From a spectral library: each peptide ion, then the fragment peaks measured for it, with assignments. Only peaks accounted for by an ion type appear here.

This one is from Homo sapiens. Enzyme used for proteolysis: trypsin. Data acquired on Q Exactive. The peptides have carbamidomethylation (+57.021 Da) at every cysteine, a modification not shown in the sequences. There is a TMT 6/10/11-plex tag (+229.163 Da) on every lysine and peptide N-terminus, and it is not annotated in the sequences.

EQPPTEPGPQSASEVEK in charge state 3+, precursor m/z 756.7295
155.081 24 int. PG
198.123 8 int. QP-28
199.071 4 int. SE-18
217.081 6 int. SE
226.118 31 int. QP
230.170 100 cleaved tag
252.134 4 int. PGP
278.149 6 int. PPT-18
283.139 8 int. GPQ
295.140 11 int. PQS-18
296.160 5 int. PPT
313.149 9 int. PQS
331.217 11 a1
359.212 46 b1
376.275 74 y1
380.192 17 int. PGPQ
425.202 13 int. PPTE
459.275 21 a2
487.271 100 b2
487.304 5 y2-18
505.317 49 y2
579.278 5 int. PPTEPG
584.322 17 b3
604.385 37 y3
715.416 6 y4-18
733.426 16 y4
754.425 7 a5
764.411 10 b5-18
782.422 20 b5
820.459 40 y5
883.470 18 a6
891.496 16 y6
893.451 9 b6-18
911.464 43 b6
978.528 23 y7
1065.538 10 b8
1089.563 4 y8-17
Match probability: 99%

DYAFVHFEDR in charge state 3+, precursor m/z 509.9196
110.071 100 immonium H
112.086 7 immonium R-17
120.081 91 immonium F
136.075 24 immonium Y
158.092 11 y1-17
175.118 64 y1
230.170 45 cleaved tag
237.133 5 int. VH
249.122 9 int. FE-28
257.139 15 int. HF-28
259.107 10 int. FE-18
273.119 9 y2-17
277.118 5 int. FE
285.134 15 int. HF
290.144 27 y2
345.196 42 b1
352.161 9 y5^2
419.188 6 y3
480.265 20 a2
508.259 56 b2
549.228 4 y4-17
551.302 21 a3
566.255 41 y4
579.296 98 b3
686.285 5 y5-17
698.369 21 a4
703.313 26 y5
726.365 45 b4
825.432 6 b5
Match probability: 99%

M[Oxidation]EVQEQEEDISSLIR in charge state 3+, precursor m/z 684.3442
158.092 18 y1-17
175.119 86 y1
230.170 78 cleaved tag
271.176 27 y2-17
288.203 12 y2
377.205 36 b1
442.249 73 b2-64
478.253 20 a2
488.319 18 y4
506.247 100 b2
541.318 43 b3-64
575.350 61 y5
605.315 96 b3
669.375 47 b4-64
688.435 58 y6
733.372 42 b4
798.417 37 b5-64
803.461 37 y7
862.417 16 b5
932.499 31 y8
1061.550 12 y9
Match probability: 99%